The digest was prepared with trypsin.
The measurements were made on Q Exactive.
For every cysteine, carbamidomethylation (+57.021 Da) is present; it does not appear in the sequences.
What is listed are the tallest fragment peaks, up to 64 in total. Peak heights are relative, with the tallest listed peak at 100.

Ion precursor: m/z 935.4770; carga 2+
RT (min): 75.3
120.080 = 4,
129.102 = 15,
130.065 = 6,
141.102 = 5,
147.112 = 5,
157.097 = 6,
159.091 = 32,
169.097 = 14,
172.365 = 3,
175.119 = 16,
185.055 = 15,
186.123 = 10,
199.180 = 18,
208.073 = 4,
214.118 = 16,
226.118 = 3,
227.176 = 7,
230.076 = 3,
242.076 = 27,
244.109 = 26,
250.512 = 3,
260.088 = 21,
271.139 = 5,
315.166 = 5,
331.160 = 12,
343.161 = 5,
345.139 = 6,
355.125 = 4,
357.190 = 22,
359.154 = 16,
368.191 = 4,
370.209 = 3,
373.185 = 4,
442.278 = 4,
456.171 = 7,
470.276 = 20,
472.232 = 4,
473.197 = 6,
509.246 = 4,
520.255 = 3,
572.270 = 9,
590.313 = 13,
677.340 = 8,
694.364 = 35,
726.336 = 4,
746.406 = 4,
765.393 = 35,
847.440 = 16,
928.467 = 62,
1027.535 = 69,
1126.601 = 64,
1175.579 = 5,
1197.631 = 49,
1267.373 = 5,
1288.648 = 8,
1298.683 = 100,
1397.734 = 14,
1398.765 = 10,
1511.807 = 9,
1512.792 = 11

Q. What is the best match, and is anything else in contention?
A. {"DSGVNVTAVVYAPAFGFR": "99%"}

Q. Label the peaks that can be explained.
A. y_1 +R at 175.119, y_6 at 694.364, y_7 +A at 765.393, y_8 +Y at 928.467, y_9 +V at 1027.535, y_10 +V at 1126.601, y_11 +A at 1197.631, y_12 +T at 1298.683, y_13 +V at 1397.734, y_14 +N at 1511.807, b_3 +DSG at 260.088, b_4 +V at 359.154, b_5 +N at 473.197, b_6 +V at 572.270, y_4-NH3 at 509.246, y_6-NH3 at 677.340, b_2-H2O at 185.055, b_3-H2O at 242.076, b_5-NH3 at 456.171, b_8-H2O at 726.336, a_4 at 331.160, internal GV-CO at 129.102, internal AP-CO at 141.102, internal GV at 157.097, internal AP at 169.097, internal VN-CO at 186.123, internal VN at 214.118, internal GVN at 271.139, internal NVT at 315.166, internal GVNV at 370.209, internal PAFG at 373.185, internal PAFGF at 520.255, imm. F at 120.080
Apparently also in the isolation window: IIWGIINDVTGVTNEVK [z=2] - y_1 at 147.112, b_2 at 227.176, b_4 at 470.276, y_5 at 590.313, y_7 at 746.406, y_11 at 1175.579